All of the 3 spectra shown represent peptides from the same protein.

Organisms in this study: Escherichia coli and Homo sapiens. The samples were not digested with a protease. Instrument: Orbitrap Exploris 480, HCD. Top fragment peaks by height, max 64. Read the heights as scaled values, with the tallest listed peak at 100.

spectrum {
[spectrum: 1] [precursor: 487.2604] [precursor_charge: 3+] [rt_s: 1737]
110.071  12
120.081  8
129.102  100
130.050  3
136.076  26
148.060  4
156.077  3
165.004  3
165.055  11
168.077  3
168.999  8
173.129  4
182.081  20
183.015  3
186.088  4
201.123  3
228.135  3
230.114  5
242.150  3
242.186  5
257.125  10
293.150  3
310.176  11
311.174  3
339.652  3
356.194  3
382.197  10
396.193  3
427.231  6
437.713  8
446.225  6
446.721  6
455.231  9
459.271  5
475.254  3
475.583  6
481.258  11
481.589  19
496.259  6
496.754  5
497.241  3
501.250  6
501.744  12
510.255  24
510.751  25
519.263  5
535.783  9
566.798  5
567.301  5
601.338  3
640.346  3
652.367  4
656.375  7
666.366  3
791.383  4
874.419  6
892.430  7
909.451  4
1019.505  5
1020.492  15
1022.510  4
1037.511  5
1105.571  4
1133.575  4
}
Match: QGHERSITQIKY - 0.99
Ion assignments: 110.071 imm H; 136.076 imm Y; 168.077 b2-18; 173.129 int SI-28; 182.081 y1; 186.088 b2; 201.123 int SI; 230.114 int TQ; 242.150 int QI; 242.186 int IK; 293.150 y2-17; 310.176 y2; 339.652 b6-17^2; 396.193 b7-17^2; 446.225 b8-18^2; 446.721 b8-17^2; 455.231 b8^2; 481.258 p-18^3; 481.589 p-17^3; 510.255 b9-18^2; 510.751 b9-17^2; 519.263 b9^2; 566.798 b10-18^2; 567.301 b10-18^2+i; 652.367 y5; 791.383 b7-17; 892.430 b8-17; 909.451 b8; 1019.505 b9-18; 1020.492 b9-17; 1037.511 b9; 1133.575 b10-17

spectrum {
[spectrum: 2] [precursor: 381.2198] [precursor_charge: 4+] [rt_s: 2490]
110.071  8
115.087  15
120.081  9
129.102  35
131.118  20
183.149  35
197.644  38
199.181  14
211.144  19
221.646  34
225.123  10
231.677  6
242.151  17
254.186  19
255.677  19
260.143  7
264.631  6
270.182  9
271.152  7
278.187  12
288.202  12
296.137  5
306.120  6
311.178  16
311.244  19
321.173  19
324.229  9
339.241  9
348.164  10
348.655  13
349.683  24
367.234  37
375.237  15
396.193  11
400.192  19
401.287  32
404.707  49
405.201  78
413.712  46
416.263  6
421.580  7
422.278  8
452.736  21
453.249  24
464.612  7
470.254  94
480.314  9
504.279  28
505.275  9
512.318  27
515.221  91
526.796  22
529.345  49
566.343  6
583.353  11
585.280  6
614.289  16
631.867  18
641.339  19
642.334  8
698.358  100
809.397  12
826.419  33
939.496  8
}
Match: MKPILLQGHERSI - 0.99
Ion assignments: 110.071 imm H; 183.149 int PI-28; 211.144 int PI; 242.151 int LQ; 260.143 b2; 321.173 y5^2; 324.229 int PIL; 339.241 int KPI; 349.683 y6^2; 375.237 y3; 404.707 y7-18^2; 405.201 y7-17^2; 413.712 y7^2; 421.580 y11^3; 470.254 y8^2; 504.279 y4; 526.796 y9^2; 566.343 b5-17; 631.867 y11^2; 641.339 y5; 698.358 y6; 809.397 y7-17; 826.419 y7; 939.496 y8

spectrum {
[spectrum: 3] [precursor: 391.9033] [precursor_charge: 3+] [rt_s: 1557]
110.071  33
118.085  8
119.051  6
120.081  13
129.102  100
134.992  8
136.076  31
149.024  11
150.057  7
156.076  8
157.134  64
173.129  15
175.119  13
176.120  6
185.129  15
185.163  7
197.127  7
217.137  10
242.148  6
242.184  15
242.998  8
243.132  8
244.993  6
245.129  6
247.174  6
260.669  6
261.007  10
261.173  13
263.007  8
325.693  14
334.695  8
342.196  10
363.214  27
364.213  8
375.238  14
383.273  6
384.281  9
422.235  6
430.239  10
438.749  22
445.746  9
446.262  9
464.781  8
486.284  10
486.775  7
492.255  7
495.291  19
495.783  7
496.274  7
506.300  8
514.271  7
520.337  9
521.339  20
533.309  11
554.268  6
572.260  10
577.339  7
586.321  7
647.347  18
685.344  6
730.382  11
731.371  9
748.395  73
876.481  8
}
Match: ALLKTNSAVRT - 0.99
Ion assignments: 157.134 a2; 185.129 b2; 375.238 y3; 430.239 y8-17^2; 438.749 y8^2; 486.284 y9-18^2; 486.775 y9-17^2; 495.291 y9^2; 533.309 y5; 647.347 y6; 730.382 y7-18; 731.371 y7-17; 748.395 y7

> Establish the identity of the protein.
Eukaryotic translation initiation factor 3 subunit I (EIF3I, Q13347, Homo sapiens).

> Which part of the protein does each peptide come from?
MKPILLQGHERSI (1-13), QGHERSITQIKY (7-18), ALLKTNSAVRT (88-98).

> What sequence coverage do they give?
Sequence coverage: 29/325 residues, 9%.